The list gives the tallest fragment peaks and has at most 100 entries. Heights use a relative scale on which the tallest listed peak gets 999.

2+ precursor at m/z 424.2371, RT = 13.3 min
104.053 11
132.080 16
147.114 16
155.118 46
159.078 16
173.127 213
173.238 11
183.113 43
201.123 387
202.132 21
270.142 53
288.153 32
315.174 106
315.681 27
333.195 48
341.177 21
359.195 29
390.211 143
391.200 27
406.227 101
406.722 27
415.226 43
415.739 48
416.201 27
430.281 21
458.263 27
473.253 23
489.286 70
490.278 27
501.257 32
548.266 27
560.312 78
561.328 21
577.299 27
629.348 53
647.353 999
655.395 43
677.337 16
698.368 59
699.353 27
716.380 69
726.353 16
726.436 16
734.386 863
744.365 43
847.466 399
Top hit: LSSAVGWK
Assignment confidence: 99%
PTMs: none
Theoretical neutral mass: 846.4600 Da
Order taken from the database: none
Identified fragments: y1 (147.11); y2 (333.20); y3 (390.21); y4 (489.29); y5 (560.31); y6 (647.35); y7 (734.39); b2 (201.12); b3 (288.15); b4 (359.20); b5 (458.26); y6-H2O (629.35); y6-H2O²⁺ (315.17); y7-H2O (716.38); b2-H2O (183.11); b3-H2O (270.14); b4-H2O (341.18); a2 (173.13); precursor-H2O²⁺ (415.23); precursor (847.47); internal-SA (159.08)

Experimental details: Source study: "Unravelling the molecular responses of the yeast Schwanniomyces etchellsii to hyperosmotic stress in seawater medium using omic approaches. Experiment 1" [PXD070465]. Sample details: organism: Schwanniomyces etchellsii; strain: CECT 11406; material: yeast cells. Proteins were subjected to digestion with trypsin. Mass spectrometer: TripleTOF 6600+.